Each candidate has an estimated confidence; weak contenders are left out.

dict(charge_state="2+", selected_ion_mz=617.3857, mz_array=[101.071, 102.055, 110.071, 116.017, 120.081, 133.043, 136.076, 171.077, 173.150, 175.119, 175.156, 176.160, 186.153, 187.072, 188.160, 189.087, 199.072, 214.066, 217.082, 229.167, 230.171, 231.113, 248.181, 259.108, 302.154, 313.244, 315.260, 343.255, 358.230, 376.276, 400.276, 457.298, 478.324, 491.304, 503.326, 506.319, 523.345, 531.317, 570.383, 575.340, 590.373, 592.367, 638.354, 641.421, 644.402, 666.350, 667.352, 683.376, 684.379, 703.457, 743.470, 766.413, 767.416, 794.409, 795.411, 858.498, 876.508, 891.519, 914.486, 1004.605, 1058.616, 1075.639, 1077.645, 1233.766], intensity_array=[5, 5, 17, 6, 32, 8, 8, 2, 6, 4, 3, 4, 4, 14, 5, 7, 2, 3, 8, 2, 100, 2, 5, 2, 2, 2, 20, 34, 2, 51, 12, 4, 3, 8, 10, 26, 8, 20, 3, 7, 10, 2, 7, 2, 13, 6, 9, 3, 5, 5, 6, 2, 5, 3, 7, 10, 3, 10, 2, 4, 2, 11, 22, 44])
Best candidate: [TMT6plex]-LGMIVDK[TMT6plex]
Confidence in the match: 0.99
Elemental formula: C50[13C]8H102N10[15N]2O14S
Calculated mass: 1232.7568 Da
Precursor mass error: +0.0 ppm
Neutral mass: 1232.757 Da
Annotated peaks: y1 376.276, y2 491.304, y3 590.373, y4 703.457, y6 891.519, b1 343.255, b2 400.276, b3 531.317, b4 644.402, b5 743.470, b6 858.498, a1 315.260, a3 503.326, prec 1233.766, internal-GMI 302.154, intact tag 230.171

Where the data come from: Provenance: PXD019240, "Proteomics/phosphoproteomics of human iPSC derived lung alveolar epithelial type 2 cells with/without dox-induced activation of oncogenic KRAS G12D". Taxonomy: Homo sapiens. Sample conditions: strain: iPSC line with NKX2-1 GFP and SFTPC tdTomato reporters; material: iPSC-derived alveolar epithelial type 2 cells; genotype: doxycycline-inducible KRAS G12D in AAVS1; extract: whole proteome; tmt mix: doxycycline vs vehicle. The protein sample was treated with trypsin for digestion. The experiment used Q Exactive HF-X as its mass spectrometer. Processing: isotope clusters collapsed and converted to charge 1; other peaks left as measured.